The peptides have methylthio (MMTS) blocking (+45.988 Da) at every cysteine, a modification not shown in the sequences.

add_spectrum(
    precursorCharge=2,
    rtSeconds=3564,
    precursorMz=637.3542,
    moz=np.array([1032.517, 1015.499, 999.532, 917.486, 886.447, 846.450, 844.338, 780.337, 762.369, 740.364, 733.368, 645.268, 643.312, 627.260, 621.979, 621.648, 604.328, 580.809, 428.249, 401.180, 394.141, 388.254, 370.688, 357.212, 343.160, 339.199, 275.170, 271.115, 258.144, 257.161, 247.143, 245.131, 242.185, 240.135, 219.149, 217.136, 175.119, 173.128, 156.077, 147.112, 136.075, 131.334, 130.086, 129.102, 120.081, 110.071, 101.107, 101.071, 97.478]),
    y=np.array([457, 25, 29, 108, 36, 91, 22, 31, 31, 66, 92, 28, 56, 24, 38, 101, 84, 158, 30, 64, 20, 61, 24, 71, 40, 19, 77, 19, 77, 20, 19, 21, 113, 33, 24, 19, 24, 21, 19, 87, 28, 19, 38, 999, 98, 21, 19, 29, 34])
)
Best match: IKDALESEIQK (0.99)
Chemical formula: C55H96N14O20
Precursor mass error: +1.0 ppm
Intensity explained: 74%
From protein: Signal recognition particle receptor subunit beta (SRP102, P36057)
Location: 167-177
Species: Saccharomyces cerevisiae
Precursor neutral mass: 1272.694 Da
Residues the ladder does not order: S7-E8
Matched peaks: 101.07 Q immonium; 101.11 K immonium; 129.10 y1-H2O; 130.09 y1-NH3; 147.11 y1; 242.19 b2; 257.16 y2-H2O; 258.14 y2-NH3; 275.17 y2; 339.20 b3-H2O; 357.21 b3; 388.25 y3; 428.25 b4; 580.81 y10 2+; 604.33 y5; 733.37 y6; 846.45 y7; 886.45 b8; 917.49 y8; 999.53 b9; 1015.50 y9-NH3; 1032.52 y9

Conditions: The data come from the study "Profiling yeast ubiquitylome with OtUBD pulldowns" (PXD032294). The sample under study is from Saccharomyces cerevisiae. Sample conditions: material: whole cell lysate, affinity pulldown eluate; medium: YPD; time: mid-exponential phase. Proteins were subjected to digestion with trypsin. Acquisition was done on Q Exactive.